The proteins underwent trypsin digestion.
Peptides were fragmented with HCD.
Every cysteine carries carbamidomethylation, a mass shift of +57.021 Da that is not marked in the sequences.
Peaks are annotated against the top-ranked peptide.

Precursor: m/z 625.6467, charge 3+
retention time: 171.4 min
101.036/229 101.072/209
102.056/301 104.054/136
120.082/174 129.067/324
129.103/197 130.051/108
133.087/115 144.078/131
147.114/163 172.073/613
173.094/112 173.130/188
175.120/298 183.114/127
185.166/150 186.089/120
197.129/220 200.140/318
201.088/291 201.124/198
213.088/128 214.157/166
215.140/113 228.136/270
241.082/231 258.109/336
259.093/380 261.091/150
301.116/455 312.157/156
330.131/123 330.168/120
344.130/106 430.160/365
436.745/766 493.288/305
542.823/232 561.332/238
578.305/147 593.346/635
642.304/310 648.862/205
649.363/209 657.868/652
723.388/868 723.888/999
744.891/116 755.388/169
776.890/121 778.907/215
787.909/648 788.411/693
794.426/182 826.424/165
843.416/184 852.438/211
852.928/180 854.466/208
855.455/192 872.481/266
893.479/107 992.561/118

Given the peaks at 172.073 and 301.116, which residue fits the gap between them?
The spacing comes out at 129.043. That corresponds to glutamate (E), residue mass 129.043.

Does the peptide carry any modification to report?
Yes, specifically carbamylation on the N-terminus.

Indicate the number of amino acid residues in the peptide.
It has 16 residues.

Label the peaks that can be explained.
* 175.120 = y1+ +R
* 561.332 = y4+ +VMR
* 872.481 = y7+ +PVD
* 436.745 = y7++
* 493.288 = y8++ +I
* 542.823 = y9++ +V
* 593.346 = y10++ +T
* 657.868 = y11++ +E
* 723.388 = y12++ +M
* 787.909 = y13++ +E
* 852.438 = y14++ +E
* 101.036 = b1+ +(carb)-G
* 172.073 = b2+ +A
* 301.116 = b3+ +E
* 430.160 = b4+ +E
* 330.168 = y5-NH3++
* 854.466 = y7-H2O+
* 855.455 = y7-NH3+
* 648.862 = y11-H2O++
* 778.907 = y13-H2O++
* 144.078 = a2+
* 173.094 = internal AE-CO
* 173.130 = internal TV-CO
* 183.114 = internal TV-H2O
* 197.129 = internal PV
* 201.088 = internal AE
* 201.124 = internal TV
* 241.082 = internal EE-H2O
* 259.093 = internal EE
* 261.091 = internal EM
* 312.157 = internal PVD
* 330.131 = internal AEE
* 102.056 = imm. E
* 104.054 = imm. M
* 649.363 = y11-H2O++ isotope
* 723.888 = y12++ isotope
* 788.411 = y13++ isotope

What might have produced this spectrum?
- (carb)-GAEEMETVIPVDVMRR	99%